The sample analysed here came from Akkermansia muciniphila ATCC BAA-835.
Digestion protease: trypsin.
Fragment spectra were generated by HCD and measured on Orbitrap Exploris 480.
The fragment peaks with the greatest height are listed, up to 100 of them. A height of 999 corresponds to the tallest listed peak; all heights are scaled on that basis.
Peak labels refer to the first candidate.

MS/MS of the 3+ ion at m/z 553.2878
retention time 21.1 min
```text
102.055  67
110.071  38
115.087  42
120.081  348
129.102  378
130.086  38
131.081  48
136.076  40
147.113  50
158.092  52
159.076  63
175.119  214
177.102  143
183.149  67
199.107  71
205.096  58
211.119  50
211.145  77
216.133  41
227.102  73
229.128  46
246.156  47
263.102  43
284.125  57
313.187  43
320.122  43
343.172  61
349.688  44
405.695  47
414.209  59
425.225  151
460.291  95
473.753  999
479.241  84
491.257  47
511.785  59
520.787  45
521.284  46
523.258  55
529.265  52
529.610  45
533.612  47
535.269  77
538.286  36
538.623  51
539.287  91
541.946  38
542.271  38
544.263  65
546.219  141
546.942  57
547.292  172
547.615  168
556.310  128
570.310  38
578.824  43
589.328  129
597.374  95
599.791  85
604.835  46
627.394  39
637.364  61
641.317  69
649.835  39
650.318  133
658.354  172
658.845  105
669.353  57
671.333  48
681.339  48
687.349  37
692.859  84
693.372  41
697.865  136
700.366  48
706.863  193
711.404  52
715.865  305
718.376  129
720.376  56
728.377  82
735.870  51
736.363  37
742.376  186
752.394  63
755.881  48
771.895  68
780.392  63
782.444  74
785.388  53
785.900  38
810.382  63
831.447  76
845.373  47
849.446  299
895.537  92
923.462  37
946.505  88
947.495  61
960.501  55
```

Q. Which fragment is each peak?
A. 102.055 imm E | 158.092 y1-NH3 | 175.119 y1 | 211.119 b2-NH3 | 229.128 y2-NH3 | 246.156 y2 | 343.172 b3 | 349.688 b6++ | 405.695 b7-NH3++ | 414.209 b4 | 460.291 y4 | 529.610 y13+++ | 535.269 b9++ | 542.271 b5 | 547.292 p-H2O+++ | 547.615 p-NH3+++ | 589.328 y5 | 599.791 b10++ | 641.317 b11-H2O++ | 649.835 y11-NH3++ | 650.318 b11++ | 658.354 y11++ | 681.339 b6-NH3 | 697.865 b12-H2O++ | 700.366 y6-H2O | 706.863 b12++ | 715.865 y12++ | 718.376 y6 | 742.376 b13++ | 785.388 y13-NH3++ | 810.382 b7-NH3 | 831.447 y7 | 923.462 b8-NH3 | 960.501 y8

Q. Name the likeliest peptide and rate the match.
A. ARDAQRELEETLAR
Match probability: 0.90
Likely also present: GTPPDSYVLR (2+), giving 159.076 b2 | 637.364 y5 | 752.394 y6 | 849.446 y7 | 946.505 y8